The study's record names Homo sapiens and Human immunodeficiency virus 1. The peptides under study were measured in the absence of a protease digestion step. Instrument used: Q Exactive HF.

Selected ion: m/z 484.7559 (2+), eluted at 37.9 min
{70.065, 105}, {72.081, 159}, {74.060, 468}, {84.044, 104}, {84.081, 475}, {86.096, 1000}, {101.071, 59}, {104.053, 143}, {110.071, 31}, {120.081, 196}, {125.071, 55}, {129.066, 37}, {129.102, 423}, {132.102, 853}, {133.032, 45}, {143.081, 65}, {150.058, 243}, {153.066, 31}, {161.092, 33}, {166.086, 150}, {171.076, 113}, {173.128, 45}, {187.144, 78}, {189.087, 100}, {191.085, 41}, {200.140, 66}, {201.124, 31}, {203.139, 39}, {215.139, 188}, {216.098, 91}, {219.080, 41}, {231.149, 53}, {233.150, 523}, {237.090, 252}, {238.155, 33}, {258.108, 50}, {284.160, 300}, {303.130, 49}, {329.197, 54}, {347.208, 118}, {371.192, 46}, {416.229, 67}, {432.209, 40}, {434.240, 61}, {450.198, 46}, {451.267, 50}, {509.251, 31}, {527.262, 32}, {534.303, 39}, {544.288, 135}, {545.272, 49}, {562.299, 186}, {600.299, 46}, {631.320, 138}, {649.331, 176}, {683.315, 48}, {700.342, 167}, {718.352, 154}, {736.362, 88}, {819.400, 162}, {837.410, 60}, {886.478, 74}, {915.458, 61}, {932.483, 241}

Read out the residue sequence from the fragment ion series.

Since the precursor at m/z 484.7559 has charge 2+, its neutral mass is 967.497 Da.

b ladder, read from the N-terminal end, beginning with a proton (1.007):
b2 200.140: +199.133 = possibly A + K
b3 347.208: +147.068 = F
b4 434.240: +87.032 = S
b5 562.299: +128.059 = Q
b6 649.331: +87.032 = S
b7 736.362: +87.031 = S
b8 837.410: +101.048 = T
From the last b ion up to MH+ less water: 113.08 = L/I

Sequence with mass gaps: [gap 199.133]FSQSSTL. L is written for L/I.

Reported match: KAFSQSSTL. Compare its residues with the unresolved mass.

199.133: KA, 199.132 by calculation
Whole peptide: calculated 967.497 Da, measured 967.497.

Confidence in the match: 99%
Ions assigned:
imm T 74.060
imm Q-NH3 84.044
imm K-NH3 84.081
imm L/I 86.096
imm Q 101.071
imm F 120.081
y1+ 132.102
int(ST-CO) 161.092
int(ST-H2O) 171.076
int(ST) 189.087
b2+ 200.140
y2-H2O+ 215.139
int(SQ) 216.098
y2+ 233.150
int(SQS) 303.130
b3-H2O+ 329.197
b3+ 347.208
b4-H2O+ 416.229
b4+ 434.240
int(FSQS) 450.198
a5+ 534.303
b5-H2O+ 544.288
b5-NH3+ 545.272
b5+ 562.299
b6-H2O+ 631.320
b6+ 649.331
b7-H2O+ 718.352
b7+ 736.362
b8-H2O+ 819.400
b8+ 837.410